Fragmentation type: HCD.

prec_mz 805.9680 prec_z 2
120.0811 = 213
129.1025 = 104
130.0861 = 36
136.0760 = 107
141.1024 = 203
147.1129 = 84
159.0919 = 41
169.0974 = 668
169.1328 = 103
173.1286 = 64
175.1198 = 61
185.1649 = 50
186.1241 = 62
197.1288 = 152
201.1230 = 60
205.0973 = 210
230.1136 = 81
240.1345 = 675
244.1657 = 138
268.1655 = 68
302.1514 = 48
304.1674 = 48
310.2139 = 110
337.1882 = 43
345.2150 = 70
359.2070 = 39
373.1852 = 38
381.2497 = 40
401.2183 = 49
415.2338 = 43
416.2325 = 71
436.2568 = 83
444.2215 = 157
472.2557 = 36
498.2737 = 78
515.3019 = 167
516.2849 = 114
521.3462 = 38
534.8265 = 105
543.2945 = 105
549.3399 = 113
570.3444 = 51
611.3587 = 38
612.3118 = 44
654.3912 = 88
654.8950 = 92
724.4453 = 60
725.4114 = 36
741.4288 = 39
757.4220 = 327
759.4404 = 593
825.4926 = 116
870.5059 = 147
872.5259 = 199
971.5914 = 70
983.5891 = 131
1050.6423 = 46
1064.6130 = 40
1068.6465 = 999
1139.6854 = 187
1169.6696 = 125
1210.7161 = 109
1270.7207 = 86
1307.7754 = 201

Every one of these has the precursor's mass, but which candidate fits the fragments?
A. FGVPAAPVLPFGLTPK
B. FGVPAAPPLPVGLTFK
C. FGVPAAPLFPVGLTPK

A, sequence FGVPAAPVLPFGLTPK. Matched ions (b and y): 18 for A, 14 for B and 16 for C.

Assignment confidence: confident
Assignments:
y1 147.1129
y2 244.1657
y3 345.2150
y7 759.4404
y8 872.5259
y9 971.5914
y10 1068.6465
y10(2+) 534.8265
y11 1139.6854
y11(2+) 570.3444
y12 1210.7161
y13 1307.7754
y13(2+) 654.3912
b2 205.0973
b3 304.1674
b4 401.2183
b5 472.2557
b6 543.2945
y1-18 129.1025
y1-17 130.0861
y7-18 741.4288
y10-18 1050.6423
a6 515.3019
internal PA-28 141.1024
internal PA 169.0974
internal VP-28 169.1328
internal VP 197.1288
internal PAA 240.1345
internal VPA 268.1655
internal PFG 302.1514
internal PVL 310.2139
internal PAAP 337.1882
internal APVL 381.2497
internal LPFG 415.2338
internal PAAPV 436.2568
internal PFGLT 516.2849
internal PAAPVL 549.3399
internal PVLPFG 611.3587
immonium F 120.0811
y13(2+) M+1 654.8950